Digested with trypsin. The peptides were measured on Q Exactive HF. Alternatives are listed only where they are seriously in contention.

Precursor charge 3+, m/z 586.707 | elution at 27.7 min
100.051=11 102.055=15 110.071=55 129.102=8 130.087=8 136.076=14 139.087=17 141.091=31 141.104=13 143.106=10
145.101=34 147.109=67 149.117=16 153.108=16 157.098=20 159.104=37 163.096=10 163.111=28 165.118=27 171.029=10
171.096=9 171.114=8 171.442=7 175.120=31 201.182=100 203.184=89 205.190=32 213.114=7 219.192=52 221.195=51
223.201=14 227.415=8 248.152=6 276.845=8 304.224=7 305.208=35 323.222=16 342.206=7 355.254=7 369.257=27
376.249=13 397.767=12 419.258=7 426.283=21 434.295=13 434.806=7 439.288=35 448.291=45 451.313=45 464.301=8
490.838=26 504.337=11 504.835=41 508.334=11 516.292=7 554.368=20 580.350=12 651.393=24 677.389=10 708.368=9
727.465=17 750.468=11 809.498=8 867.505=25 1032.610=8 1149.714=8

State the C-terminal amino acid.
K = lysine.

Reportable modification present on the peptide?
Yep: an iTRAQ 8-plex tag on the N-terminus, an iTRAQ 8-plex tag on K1 and an iTRAQ 8-plex tag on K8.

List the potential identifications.
[iTRAQ8plex]-K[iTRAQ8plex]GTIVAEK[iTRAQ8plex]
Probability: 0.90

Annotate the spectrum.
102.055	imm. E
305.208	intact tag
369.257	b1++
397.767	b2++
434.295	y1-NH3
439.288	b3-H2O++
448.291	b3++
451.313	y1
504.835	b4++
554.368	b5++
580.350	y2
651.393	y3
750.468	y4

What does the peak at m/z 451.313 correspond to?
mz=451.313; ion=y1; description=the last residue (K), charge 1+